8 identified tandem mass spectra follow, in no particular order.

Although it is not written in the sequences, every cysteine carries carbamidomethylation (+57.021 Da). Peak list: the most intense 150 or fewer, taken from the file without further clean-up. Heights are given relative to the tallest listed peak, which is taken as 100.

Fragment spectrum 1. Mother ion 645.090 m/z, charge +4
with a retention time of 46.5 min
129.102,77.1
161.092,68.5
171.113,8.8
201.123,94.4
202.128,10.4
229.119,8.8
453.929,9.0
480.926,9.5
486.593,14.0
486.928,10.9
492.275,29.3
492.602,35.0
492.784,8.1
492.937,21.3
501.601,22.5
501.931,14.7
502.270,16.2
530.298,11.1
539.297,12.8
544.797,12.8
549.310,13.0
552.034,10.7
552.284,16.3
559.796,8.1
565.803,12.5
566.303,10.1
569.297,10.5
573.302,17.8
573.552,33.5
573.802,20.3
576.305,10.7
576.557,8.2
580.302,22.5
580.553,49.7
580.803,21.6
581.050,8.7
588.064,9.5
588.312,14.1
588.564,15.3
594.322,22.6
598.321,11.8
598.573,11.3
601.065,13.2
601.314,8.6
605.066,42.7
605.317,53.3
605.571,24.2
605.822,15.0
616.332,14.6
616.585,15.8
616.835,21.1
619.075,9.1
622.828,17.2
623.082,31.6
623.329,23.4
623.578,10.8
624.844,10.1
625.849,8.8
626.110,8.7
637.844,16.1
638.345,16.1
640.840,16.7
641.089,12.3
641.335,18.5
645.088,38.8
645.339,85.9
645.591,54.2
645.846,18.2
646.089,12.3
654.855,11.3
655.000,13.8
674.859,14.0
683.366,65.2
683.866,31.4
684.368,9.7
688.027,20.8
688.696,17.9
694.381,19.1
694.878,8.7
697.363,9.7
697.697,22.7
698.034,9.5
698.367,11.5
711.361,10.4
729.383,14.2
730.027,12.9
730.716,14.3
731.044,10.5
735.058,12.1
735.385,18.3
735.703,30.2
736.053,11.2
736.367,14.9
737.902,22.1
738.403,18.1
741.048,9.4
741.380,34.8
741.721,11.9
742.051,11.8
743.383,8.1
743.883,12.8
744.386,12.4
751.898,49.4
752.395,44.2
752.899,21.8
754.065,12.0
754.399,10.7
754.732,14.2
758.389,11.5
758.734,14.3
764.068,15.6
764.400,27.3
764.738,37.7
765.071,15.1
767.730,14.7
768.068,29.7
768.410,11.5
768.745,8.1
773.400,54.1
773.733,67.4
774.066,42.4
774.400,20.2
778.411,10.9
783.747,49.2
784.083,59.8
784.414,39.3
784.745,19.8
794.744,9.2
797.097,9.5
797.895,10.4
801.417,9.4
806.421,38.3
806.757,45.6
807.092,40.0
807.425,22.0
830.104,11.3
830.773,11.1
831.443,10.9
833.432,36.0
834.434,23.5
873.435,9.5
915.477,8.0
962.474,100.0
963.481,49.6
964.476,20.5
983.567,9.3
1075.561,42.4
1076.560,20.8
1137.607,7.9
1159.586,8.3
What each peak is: 161.092 (y2); 833.432 (y8); 962.474 (y9); 1075.561 (y10); 797.895 (y15++); 741.048 (y20+++); 783.747 (y21+++); 588.064 (y21++++); 616.332 (y22++++); 229.119 (b2); 983.567 (b8); 549.310 (b9++); 654.855 (b11++); 683.366 (b12++); 751.898 (b13++); 501.601 (b13+++); 539.297 (b14+++); 735.703 (b19+++); 1159.586 (b20++); 773.400 (b20+++); 806.421 (b21+++); 830.104 (b22+++); 674.859 (b12-NH3++); 743.383 (b13-NH3++); 201.123 (a2); 640.840 (p-NH3++++); 645.088 (p++++); 202.128 (a2 isotope); 501.931 (b13+++ isotope); 502.270 (b13+++ 2nd isotope); 588.312 (y21++++ isotope); 588.564 (y21++++ 2nd isotope); 616.585 (y22++++ isotope); 616.835 (y22++++ 2nd isotope); 641.089 (p-NH3++++ isotope); 641.335 (p-NH3++++ 2nd isotope); 645.339 (p++++ isotope); 645.591 (p++++ 2nd isotope); 645.846 (p++++ 3rd isotope); 683.866 (b12++ isotope); 684.368 (b12++ 2nd isotope); 743.883 (b13-NH3++ isotope); 744.386 (b13-NH3++ 2nd isotope); 752.395 (b13++ isotope); 752.899 (b13++ 2nd isotope); 773.733 (b20+++ isotope); 774.066 (b20+++ 2nd isotope); 774.400 (b20+++ 3rd isotope); 784.083 (y21+++ isotope); 784.414 (y21+++ 2nd isotope); 784.745 (y21+++ 3rd isotope); 806.757 (b21+++ isotope); 807.092 (b21+++ 2nd isotope); 807.425 (b21+++ 3rd isotope); 834.434 (y8 isotope); 963.481 (y9 isotope); 1076.560 (y10 isotope)
Leading candidate: DIKNKRLDNPNGHIESCRGIVAA
Probability: 99%
Intensity explained: 53%
Bonds covered: 14 of 22
Source protein: Protein 4.1 homolog isoform X1 (LOC113494423, A0A7E5VJS5)
Protein positions: 1680-1702
Species: Trichoplusia ni
Order taken from the database: N4-D8, P10-N11, S16-G19

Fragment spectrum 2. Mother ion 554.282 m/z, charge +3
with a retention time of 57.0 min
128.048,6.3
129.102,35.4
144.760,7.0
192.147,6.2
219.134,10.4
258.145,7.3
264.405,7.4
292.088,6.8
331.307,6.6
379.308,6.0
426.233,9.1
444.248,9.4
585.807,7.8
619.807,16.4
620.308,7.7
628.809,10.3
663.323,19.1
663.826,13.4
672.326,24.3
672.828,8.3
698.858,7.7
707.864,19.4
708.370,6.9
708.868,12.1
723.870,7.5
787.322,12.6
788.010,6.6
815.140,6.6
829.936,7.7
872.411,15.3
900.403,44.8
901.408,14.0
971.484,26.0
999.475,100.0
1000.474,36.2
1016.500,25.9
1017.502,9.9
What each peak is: 219.134 (y2); 787.322 (b7); 900.403 (b8); 999.475 (b9); 628.809 (b11++); 672.326 (b12++); 619.807 (b11-H2O++); 663.323 (b12-H2O++); 872.411 (a8); 971.484 (a9); 258.145 (int KE); 444.248 (int VKES); 620.308 (b11-H2O++ isotope); 663.826 (b12-H2O++ isotope); 672.828 (b12++ isotope); 901.408 (b8 isotope); 1000.474 (b9 isotope)
Leading candidate: DDERSPSIVKESVIS
Probability: 90%
Intensity explained: 64%
Bonds covered: 6 of 14
Source protein: Kinesin-like protein KIF20B isoform X1 (LOC113499871, A0A7E5W7P1)
Protein positions: 1106-1120
Species: Trichoplusia ni
Order taken from the database: D1-S7, K10-E11, I14-S15

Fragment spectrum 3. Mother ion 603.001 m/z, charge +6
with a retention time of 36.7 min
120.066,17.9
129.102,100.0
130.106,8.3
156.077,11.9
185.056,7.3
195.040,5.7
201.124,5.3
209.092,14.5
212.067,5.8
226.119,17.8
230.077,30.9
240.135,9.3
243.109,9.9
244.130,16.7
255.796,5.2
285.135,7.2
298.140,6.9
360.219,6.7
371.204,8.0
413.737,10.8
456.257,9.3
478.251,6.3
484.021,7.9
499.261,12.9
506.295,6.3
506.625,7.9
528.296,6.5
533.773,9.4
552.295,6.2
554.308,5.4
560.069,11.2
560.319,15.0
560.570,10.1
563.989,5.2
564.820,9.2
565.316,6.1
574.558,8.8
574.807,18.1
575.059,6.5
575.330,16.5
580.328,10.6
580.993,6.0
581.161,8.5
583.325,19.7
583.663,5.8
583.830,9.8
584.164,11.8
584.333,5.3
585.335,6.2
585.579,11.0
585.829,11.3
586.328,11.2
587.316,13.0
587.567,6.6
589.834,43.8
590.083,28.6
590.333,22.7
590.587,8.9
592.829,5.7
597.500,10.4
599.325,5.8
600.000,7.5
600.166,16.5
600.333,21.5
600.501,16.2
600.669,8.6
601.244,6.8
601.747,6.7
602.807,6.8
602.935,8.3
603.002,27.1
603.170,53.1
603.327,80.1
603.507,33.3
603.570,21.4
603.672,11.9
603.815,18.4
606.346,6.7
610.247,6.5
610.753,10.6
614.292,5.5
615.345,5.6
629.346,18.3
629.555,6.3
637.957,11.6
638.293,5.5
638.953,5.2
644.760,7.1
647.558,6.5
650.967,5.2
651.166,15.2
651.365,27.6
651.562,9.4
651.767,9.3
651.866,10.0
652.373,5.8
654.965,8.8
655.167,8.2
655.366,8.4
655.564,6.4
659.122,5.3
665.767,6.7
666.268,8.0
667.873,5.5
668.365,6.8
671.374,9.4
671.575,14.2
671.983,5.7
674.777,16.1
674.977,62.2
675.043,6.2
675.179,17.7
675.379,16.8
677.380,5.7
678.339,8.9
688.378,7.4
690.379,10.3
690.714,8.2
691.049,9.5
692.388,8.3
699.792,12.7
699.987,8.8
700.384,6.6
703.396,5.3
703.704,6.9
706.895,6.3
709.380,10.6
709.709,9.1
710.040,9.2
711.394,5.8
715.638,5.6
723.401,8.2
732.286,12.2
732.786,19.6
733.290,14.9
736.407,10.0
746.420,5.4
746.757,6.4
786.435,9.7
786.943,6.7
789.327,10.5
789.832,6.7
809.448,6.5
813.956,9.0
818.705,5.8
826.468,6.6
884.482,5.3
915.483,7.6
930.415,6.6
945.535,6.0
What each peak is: 120.066 (y1); 478.251 (y4); 606.346 (y5); 360.219 (y6++); 945.535 (y8); 651.365 (y11++); 506.295 (y13+++); 583.830 (y30^6); 244.130 (b2); 671.374 (b6); 564.820 (b10++); 629.346 (b11++); 592.829 (y10-H2O++); 706.895 (y12-NH3++); 226.119 (b2-H2O); 600.000 (p-H2O^6); 600.166 (p-NH3^6); 603.002 (p^6); 723.401 (p^5); 600.333 (p-NH3^6 isotope); 600.501 (p-NH3^6 2nd isotope); 600.669 (p-NH3^6 3rd isotope); 603.170 (p^6 isotope); 651.866 (y11++ isotope); 652.373 (y11++ 2nd isotope)
Leading candidate: DKVEAKTEKVEPRVEKTESKVEKPEIKTEKT
Probability: 90%
Intensity explained: 19%
Bonds covered: 12 of 30
Source protein: Uncharacterized protein LOC113496134 (LOC113496134, A0A7E5VRY9)
Protein positions: 819-849
Species: Trichoplusia ni
Order taken from the database: V3-K6, T7-V10, P12-E18, S19-K20, V21-K23, P24-E25, T28-K30

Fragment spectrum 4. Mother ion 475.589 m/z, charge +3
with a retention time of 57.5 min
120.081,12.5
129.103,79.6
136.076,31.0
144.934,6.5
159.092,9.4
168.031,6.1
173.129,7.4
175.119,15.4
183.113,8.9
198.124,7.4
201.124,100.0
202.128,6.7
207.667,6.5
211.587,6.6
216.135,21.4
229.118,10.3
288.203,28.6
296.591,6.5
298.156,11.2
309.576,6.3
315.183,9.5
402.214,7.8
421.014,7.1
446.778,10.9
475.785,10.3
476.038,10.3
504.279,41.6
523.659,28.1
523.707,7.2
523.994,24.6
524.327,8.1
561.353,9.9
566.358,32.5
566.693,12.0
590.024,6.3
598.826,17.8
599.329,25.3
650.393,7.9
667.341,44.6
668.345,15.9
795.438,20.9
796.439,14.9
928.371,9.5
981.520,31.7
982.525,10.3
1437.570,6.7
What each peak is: 175.119 (y1); 288.203 (y2); 504.279 (y4); 667.341 (y5); 795.438 (y6); 981.520 (y7); 598.826 (y9++); 229.118 (b2); 201.124 (a2); 198.124 (int SK-H2O); 216.135 (int SK); 315.183 (int KW); 402.214 (int SKW); 136.076 (Imm-Y); 159.092 (Imm-W); 202.128 (a2 isotope); 599.329 (y9++ isotope); 668.345 (y5 isotope); 796.439 (y6 isotope); 982.525 (y7 isotope)
Leading candidate: DLSKWKYSELR
Probability: 99%
Intensity explained: 57%
Bonds covered: 7 of 10
Source protein: Myosin heavy chain 95F isoform X1 (LOC113500466, A0A7E5W9C5)
Protein positions: 1066-1076
Species: Trichoplusia ni
Order taken from the database: D1-L2, S3-K4, S8-E9

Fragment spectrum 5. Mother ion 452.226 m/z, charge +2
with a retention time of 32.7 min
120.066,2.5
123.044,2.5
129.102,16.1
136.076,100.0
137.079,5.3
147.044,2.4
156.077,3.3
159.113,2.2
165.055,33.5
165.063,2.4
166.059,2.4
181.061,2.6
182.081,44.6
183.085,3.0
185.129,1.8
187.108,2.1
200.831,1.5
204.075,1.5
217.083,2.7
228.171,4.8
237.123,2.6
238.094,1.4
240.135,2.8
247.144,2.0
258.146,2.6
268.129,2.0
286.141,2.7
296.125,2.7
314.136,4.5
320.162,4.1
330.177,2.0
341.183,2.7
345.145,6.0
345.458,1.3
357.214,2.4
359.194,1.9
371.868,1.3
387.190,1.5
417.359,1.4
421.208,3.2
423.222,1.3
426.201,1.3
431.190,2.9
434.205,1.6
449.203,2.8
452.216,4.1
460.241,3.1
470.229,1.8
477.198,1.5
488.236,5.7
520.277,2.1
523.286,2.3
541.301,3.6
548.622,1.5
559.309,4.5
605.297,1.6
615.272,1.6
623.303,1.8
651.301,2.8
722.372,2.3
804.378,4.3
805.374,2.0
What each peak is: 182.081 (y1); 345.145 (y2); 804.378 (y6); 228.171 (b2); 357.214 (b3); 559.309 (b5); 722.372 (b6); 541.301 (b5-H2O); 240.135 (int KE-H2O); 258.146 (int KE); 341.183 (int KET-H2O); 359.194 (int KET); 460.241 (int KETT); 136.076 (Imm-Y); 137.079 (Imm-Y isotope); 183.085 (y1 isotope); 805.374 (y6 isotope)
Leading candidate: VKETTYY
Probability: 99%
Intensity explained: 57%
Bonds covered: 5 of 6
Source protein: DnaJ homolog subfamily A member 1 (LOC113500490, A0A7E5W8U8)
Protein positions: 2-8
Species: Trichoplusia ni
Order taken from the database: none

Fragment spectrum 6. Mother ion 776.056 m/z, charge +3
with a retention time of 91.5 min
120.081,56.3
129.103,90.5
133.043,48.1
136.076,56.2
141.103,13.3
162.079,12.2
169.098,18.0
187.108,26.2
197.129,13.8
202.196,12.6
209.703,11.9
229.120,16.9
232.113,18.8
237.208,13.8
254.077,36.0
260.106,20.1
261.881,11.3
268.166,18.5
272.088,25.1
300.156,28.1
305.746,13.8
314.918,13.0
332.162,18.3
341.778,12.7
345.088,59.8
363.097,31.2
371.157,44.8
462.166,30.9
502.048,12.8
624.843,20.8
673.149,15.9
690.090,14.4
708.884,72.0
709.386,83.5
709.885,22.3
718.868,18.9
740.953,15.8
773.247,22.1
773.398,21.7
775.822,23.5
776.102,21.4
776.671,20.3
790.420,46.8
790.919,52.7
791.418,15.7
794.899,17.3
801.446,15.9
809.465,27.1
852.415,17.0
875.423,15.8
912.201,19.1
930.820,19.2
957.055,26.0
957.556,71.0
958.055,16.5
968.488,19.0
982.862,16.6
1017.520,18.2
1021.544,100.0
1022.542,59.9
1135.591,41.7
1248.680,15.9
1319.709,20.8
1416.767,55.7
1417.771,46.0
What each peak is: 809.465 (y7); 1021.544 (y9); 1135.591 (y10); 1248.680 (y11); 624.843 (y11++); 1319.709 (y12); 1416.767 (y13); 708.884 (y13++); 790.420 (y14++); 363.097 (b3); 462.166 (b4); 345.088 (b3-H2O); 332.162 (int YPA); 133.043 (Imm-C(cam)); 136.076 (Imm-Y); 709.386 (y13++ isotope); 709.885 (y13++ 2nd isotope); 790.919 (y14++ isotope); 791.418 (y14++ 2nd isotope); 1022.542 (y9 isotope); 1417.771 (y13 isotope)
Leading candidate: DSCVVSVYPALNPDHEALALR
Probability: 90%
Intensity explained: 48%
Bonds covered: 9 of 20
Source protein: Calsyntenin-1 (LOC113495942, A0A7E5VQW4)
Protein positions: 663-683
Species: Trichoplusia ni
Order taken from the database: D1-C3, V5-V7, P13-D14, H15-R21

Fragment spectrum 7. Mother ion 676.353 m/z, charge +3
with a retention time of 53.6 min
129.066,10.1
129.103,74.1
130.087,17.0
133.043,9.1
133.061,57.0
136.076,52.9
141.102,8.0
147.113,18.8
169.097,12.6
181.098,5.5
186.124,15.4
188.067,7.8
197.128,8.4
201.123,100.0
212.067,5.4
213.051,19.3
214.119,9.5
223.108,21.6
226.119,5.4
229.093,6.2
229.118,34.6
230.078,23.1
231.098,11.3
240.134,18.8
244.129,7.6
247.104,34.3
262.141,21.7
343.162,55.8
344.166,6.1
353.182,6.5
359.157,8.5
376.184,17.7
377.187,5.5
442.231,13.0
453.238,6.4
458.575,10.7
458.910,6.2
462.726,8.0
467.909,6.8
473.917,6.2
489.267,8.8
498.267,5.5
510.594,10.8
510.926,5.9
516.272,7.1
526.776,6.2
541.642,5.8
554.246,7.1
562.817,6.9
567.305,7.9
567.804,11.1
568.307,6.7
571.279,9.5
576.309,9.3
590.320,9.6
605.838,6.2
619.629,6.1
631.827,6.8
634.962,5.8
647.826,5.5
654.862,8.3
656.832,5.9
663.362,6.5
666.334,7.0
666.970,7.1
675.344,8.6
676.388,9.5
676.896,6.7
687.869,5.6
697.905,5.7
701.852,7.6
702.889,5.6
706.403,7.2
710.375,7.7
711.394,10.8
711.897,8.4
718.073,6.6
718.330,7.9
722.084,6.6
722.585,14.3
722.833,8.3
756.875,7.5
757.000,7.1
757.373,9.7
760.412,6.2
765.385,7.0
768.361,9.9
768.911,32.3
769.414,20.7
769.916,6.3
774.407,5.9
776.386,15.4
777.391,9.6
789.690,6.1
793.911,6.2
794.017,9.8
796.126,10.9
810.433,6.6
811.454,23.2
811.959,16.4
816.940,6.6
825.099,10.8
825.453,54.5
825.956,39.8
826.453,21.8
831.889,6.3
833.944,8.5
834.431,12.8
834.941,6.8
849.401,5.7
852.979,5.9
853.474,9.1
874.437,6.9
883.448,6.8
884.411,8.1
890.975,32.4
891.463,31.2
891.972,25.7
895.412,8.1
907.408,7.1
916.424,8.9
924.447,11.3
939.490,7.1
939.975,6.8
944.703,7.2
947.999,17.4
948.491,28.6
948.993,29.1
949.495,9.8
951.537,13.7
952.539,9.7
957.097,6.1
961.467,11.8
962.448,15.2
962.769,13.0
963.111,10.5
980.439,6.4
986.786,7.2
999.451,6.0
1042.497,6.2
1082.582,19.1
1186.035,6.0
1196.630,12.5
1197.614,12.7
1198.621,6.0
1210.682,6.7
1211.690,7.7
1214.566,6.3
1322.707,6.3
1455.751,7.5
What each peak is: 133.061 (y1); 247.104 (y2); 229.118 (b2); 343.162 (b3); 442.231 (b4); 571.279 (b5); 768.911 (b13++); 825.453 (b14++); 890.975 (b15++); 947.999 (b16++); 229.093 (y2-H2O); 230.078 (y2-NH3); 833.944 (y14-H2O++); 834.431 (y14-NH3++); 554.246 (b5-NH3); 816.940 (b14-NH3++); 939.490 (b16-NH3++); 201.123 (a2); 344.166 (b3 isotope); 769.414 (b13++ isotope); 769.916 (b13++ 2nd isotope); 825.956 (b14++ isotope); 826.453 (b14++ 2nd isotope)
Leading candidate: DLNVEKPNKRVNELMNN
Probability: 99%
Intensity explained: 31%
Bonds covered: 8 of 16
Source protein: Kinesin-like protein KIF20B isoform X1 (LOC113499871, A0A7E5W7P1)
Protein positions: 1089-1105
Species: Trichoplusia ni
Order taken from the database: D1-L2, K6-E13

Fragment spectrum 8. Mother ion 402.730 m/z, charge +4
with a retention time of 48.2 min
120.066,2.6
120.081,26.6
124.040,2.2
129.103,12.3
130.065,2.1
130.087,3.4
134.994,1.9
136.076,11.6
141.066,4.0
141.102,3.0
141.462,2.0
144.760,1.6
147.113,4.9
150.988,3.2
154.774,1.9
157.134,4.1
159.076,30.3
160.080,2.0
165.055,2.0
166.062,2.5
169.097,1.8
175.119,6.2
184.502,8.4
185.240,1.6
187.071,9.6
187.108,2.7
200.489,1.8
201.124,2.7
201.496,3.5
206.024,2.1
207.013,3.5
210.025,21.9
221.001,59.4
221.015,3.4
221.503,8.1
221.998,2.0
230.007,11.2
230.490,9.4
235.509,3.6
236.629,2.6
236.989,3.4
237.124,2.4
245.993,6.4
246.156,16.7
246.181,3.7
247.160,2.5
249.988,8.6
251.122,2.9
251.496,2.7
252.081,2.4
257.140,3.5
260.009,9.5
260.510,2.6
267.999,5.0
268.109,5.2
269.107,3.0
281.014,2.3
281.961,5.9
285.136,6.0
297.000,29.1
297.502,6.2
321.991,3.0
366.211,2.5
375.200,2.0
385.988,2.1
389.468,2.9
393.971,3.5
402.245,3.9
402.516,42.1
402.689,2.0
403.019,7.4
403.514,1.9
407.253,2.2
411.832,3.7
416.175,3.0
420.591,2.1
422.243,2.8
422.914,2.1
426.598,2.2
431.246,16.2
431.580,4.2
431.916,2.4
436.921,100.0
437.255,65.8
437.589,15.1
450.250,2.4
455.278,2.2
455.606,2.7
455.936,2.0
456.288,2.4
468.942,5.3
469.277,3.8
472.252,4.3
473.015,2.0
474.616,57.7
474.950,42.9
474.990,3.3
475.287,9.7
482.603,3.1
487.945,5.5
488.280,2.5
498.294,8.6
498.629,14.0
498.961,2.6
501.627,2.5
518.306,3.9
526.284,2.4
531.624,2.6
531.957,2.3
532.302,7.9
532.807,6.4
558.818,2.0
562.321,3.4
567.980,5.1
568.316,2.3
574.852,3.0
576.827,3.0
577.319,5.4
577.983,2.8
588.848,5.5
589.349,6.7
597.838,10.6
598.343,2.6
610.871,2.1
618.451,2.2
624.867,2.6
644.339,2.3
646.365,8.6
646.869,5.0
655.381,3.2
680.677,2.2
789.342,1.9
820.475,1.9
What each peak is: 175.119 (y1); 246.156 (y2); 375.200 (y3); 472.252 (y4); 236.629 (y4++); 644.339 (y6); 436.921 (y12+++); 474.616 (y13+++); 498.294 (y14+++); 187.071 (b2); 562.321 (y10-NH3++); 597.838 (y11-NH3++); 646.365 (y12-NH3++); 159.076 (a2); 160.080 (a2 isotope); 247.160 (y2 isotope); 437.255 (y12+++ isotope); 437.589 (y12+++ 2nd isotope); 474.950 (y13+++ isotope); 475.287 (y13+++ 2nd isotope); 498.629 (y14+++ isotope); 498.961 (y14+++ 2nd isotope); 598.343 (y11-NH3++ isotope); 646.869 (y12-NH3++ isotope)
Leading candidate: DALPAARRLTAPEAR
Probability: 98%
Intensity explained: 42%
Bonds covered: 8 of 14
Source protein: Conserved oligomeric Golgi complex subunit 4-like (LOC113501476, A0A7E5WCI8)
Protein positions: 102-116
Species: Trichoplusia ni
Order taken from the database: P4-L9, T10-A11

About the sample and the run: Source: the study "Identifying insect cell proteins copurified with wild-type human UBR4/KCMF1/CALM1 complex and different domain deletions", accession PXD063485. Source organism: Trichoplusia ni. Sample details: strain: High Five cells; material: purified recombinant human UBR4/KCMF1/CALM1 complex with copurified insect proteins; extract: HisTrap affinity and size-exclusion purification. Digest: Asp-N. Precursors were fragmented using HCD; instrument: Orbitrap Exploris 480.